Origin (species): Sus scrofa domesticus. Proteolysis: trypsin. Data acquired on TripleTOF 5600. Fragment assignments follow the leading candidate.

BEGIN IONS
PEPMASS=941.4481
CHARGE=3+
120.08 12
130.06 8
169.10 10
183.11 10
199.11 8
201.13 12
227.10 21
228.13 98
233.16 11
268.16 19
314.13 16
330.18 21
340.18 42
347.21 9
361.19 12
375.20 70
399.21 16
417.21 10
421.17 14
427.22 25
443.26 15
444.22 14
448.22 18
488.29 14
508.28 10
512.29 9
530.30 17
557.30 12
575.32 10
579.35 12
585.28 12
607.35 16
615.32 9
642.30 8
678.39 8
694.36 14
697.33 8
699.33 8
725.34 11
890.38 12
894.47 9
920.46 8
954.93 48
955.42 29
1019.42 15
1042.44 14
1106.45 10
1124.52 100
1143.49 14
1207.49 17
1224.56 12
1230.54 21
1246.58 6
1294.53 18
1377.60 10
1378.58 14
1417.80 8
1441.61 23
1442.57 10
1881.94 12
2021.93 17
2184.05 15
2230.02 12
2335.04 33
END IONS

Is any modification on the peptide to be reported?
Yes. To be listed: oxidation on M20.

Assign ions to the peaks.
| m/z | ion |
|---|---|
| 361.19 | y3 +ADR |
| 448.22 | y4 +S |
| 585.28 | y5 +H |
| 642.30 | y6 +G |
| 890.38 | y8 +TM[Oxidation] |
| 1019.42 | y9 +E |
| 1106.45 | y10 +S |
| 1207.49 | y11 +T |
| 1294.53 | y12 +S |
| 1441.61 | y13 +F |
| 954.93 | y18(2+) |
| 2021.93 | y19 +L |
| 1124.52 | y21(2+) +PE |
| 2335.04 | y22 +S |
| 1224.56 | y23(2+) +L |
| 228.13 | b2 +LN |
| 375.20 | b3 +F |
| 488.29 | b4 +L |
| 575.32 | b5 +S |
| 955.42 | y9-CH4SO |
| 1230.54 | y12-CH4SO |
| 1377.60 | y13-CH4SO |
| 2230.02 | y21-H2O |
| 557.30 | b5-H2O |
| 347.21 | a3 |
| 169.10 | int. PA |
| 199.11 | int. PE-CO |
| 227.10 | int. PE |
| 268.16 | int. PAV |
| 314.13 | int. SPE |
| 427.22 | int. LSPE |
| 508.28 | int. PELPA |
| 615.32 | int. PAVAEF |
| 120.08 | immonium F |

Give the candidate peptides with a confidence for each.
1) LNFLSPELPAVAEFSTSETM[Oxidation]GHSADR - 99%

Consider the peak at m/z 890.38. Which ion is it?
The peak at m/z 890.38 comes from y8, that is, the last 8 residues (TMGHSADR), charge 1+.

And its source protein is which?
Trifunctional enzyme subunit beta, mitochondrial (HADHB, A0A8D1ME30), residues 241 to 266; number of other genes with the same peptide: 1.

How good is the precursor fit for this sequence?
The theoretical m/z is 941.4482, which gives an error of -0.1 ppm.